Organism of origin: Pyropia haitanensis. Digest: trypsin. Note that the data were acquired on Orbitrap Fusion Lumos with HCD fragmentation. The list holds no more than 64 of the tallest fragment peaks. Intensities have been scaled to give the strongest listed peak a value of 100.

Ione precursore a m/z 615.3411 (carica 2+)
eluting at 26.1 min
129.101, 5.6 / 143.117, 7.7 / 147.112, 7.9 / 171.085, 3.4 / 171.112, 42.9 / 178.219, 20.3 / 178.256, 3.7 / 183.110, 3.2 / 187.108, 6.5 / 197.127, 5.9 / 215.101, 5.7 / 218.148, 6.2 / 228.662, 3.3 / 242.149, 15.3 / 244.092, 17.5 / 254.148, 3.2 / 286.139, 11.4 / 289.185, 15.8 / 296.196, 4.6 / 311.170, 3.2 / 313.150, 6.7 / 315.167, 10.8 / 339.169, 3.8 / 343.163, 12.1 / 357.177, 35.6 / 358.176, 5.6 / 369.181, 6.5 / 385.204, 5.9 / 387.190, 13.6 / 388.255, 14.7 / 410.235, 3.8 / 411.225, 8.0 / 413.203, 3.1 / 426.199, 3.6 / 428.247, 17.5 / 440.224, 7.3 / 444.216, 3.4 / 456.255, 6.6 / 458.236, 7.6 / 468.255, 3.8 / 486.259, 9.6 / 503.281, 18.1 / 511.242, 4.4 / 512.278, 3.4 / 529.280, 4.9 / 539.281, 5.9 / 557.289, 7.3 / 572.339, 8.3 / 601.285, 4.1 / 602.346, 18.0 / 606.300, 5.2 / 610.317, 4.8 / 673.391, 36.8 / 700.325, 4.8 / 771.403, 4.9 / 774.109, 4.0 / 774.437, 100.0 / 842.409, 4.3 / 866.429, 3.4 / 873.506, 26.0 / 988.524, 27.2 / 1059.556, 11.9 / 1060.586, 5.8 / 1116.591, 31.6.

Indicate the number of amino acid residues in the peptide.
Its length is 13 residues.

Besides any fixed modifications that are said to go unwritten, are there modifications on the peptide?
Modifications to report: none.

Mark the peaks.
129.101 = y1-18, 143.117 = a2, 147.112 = y1, 171.112 = b2, 187.108 = internal DV-28, 215.101 = internal DV, 218.148 = y2, 242.149 = b3, 244.092 = internal GAD, 286.139 = internal ADV, 289.185 = y3, 339.169 = b4-18, 357.177 = b4, 385.204 = internal AVDV, 388.255 = y4, 428.247 = y9-18^2+, 486.259 = y5-17, 503.281 = y5, 539.281 = b6-18, 557.289 = b6, 602.346 = y6, 610.317 = b7-18, 673.391 = y7, 774.437 = y8, 842.409 = b9, 873.506 = y9, 988.524 = y10, 1059.556 = y11, 1116.591 = y12

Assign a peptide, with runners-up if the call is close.
LGADVTAVDVAAK (99%)

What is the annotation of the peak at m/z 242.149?
The m/z 242.149 peak is b3, meaning the first 3 residues (LGA), charge 1+.

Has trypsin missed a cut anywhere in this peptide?
No.